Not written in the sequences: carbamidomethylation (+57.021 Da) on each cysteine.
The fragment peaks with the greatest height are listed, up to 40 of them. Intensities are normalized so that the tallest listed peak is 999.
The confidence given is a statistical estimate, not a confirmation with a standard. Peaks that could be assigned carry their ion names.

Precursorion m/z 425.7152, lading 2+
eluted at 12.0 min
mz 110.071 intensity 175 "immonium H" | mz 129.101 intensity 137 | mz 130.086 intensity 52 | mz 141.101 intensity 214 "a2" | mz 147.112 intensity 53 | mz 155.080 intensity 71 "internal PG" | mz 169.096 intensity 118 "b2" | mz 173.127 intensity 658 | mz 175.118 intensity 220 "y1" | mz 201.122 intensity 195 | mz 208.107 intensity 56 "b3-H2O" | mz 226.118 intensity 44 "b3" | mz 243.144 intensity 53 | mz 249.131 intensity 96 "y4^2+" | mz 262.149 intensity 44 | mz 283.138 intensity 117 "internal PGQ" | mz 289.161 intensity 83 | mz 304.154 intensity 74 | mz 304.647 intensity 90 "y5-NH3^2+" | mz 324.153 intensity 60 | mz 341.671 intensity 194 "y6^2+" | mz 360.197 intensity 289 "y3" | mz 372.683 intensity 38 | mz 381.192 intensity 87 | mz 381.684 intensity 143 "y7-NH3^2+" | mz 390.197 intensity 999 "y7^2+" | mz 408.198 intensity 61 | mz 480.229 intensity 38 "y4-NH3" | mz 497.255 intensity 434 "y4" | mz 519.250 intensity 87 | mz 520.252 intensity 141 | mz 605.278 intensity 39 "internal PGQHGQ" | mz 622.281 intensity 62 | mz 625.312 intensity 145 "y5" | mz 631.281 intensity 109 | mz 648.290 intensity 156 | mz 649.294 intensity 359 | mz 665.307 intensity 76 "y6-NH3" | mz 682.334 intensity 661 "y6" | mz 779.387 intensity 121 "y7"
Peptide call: APGQHGQR - 99%
Elemental formula: C34H55N15O11 | Bonds covered: 6 of 7 | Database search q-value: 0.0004 | Observed mass: 849.416 Da | Residues the ladder does not order: G6-Q7

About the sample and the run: For digestion, trypsin was used. Fragment spectra were generated by HCD and measured on Orbitrap Exploris 480.